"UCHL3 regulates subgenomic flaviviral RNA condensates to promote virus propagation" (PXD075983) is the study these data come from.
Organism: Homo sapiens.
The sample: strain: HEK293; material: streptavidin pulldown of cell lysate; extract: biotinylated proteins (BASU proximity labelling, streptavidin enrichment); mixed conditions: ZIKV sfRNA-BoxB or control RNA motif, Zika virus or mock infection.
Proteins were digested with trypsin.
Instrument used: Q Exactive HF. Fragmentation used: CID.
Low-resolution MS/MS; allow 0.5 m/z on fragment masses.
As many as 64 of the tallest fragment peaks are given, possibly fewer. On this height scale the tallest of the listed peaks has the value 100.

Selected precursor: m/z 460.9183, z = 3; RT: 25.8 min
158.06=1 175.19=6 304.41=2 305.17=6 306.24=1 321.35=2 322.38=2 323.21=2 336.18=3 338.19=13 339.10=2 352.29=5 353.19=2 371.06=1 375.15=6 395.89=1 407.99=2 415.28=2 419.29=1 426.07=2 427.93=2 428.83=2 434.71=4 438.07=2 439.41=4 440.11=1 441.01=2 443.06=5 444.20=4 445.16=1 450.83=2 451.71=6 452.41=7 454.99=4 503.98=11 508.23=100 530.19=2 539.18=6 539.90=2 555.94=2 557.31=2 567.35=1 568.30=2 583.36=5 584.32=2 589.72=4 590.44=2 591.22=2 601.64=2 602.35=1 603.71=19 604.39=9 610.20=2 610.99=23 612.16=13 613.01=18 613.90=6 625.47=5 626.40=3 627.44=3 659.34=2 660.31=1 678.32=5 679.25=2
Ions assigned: y1 +R = 175.19, y3 +AE = 375.15, y5 +SE = 591.22, y6 +S = 678.32, b5++ = 439.41, b6++ +E = 503.98, b8++ +AE = 603.71, y6 isotope = 679.25
Best match: (tmtpro)-RLESSEAER 0.99
Modified residues: a TMTpro tag on the N-terminus | Molecular formula: C50[13C]7H98N16[15N]2O21 | Calculated monoisotopic mass: 1379.7329 Da | Precursor mass error: +0.1 ppm | Share of listed intensity explained: 15% | Cleavages seen: 5 of 8 | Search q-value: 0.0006 | Organism: Homo sapiens | Measured neutral mass: 1379.733 Da